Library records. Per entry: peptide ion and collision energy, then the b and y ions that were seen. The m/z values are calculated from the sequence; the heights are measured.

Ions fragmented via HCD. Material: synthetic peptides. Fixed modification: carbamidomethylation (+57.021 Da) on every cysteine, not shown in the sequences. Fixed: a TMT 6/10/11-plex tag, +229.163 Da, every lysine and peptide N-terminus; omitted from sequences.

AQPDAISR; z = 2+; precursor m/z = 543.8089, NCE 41
175.119=720 (y(1)), 262.151=100 (y(2)),
301.207=370 (b(1)), 429.266=620 (b(2)),
446.272=1000 (y(4)), 641.346=730 (b(4)),
658.352=120 (y(6)), 712.383=500 (b(5)),
786.410=90 (y(7))

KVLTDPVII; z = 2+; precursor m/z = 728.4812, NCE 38
245.186=50 (y(2)), 441.307=10 (y(4)),
450.818=50 (b(4)++), 508.331=1000 (b(5)++),
556.858=310 (b(6)++), 587.428=30 (b(1)),
606.392=360 (b(7)++), 662.934=50 (b(8)++),
686.497=20 (b(2)), 799.581=20 (b(3)),
900.628=20 (b(4)), 1015.655=100 (b(5)),
1211.776=40 (b(7))

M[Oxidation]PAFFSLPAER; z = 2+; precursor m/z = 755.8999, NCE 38
175.119=1000 (y(1)), 304.162=40 (y(2)),
375.199=40 (y(3)), 377.206=470 (b(1)),
472.251=410 (y(4)), 474.258=20 (b(2)),
545.295=60 (b(3)), 567.801=30 (y(10)++),
585.336=150 (y(5)), 672.367=200 (y(6)),
692.364=110 (b(4)), 819.436=210 (y(7)),
839.432=30 (b(5)), 926.464=40 (b(6)),
966.504=170 (y(8)), 1037.542=90 (y(9)),
1039.548=30 (b(7)), 1134.594=970 (y(10)),
1336.681=20 (b(10))

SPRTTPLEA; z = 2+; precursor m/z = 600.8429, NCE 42
219.098=164 (y(2)), 317.202=1000 (b(1)),
332.182=131 (y(3)), 336.206=164 (b(4)++),
386.729=344 (b(5)++), 429.234=541 (y(4)),
435.256=246 (b(6)++), 491.798=508 (b(7)++),
530.282=98 (y(5)), 556.319=983 (b(8)++),
570.356=98 (b(3)), 772.451=115 (b(5)),
869.504=49 (b(6)), 884.484=443 (y(8)),
982.588=115 (b(7))

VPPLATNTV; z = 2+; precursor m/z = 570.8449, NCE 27
118.086=30 (y(1)), 219.134=300 (y(2)),
329.239=350 (b(1)), 333.177=70 (y(3)),
426.291=80 (b(2)), 636.428=600 (b(4)),
707.465=1000 (b(5)), 808.513=600 (b(6)),
812.451=60 (y(8)), 922.556=380 (b(7)),
1023.604=30 (b(8))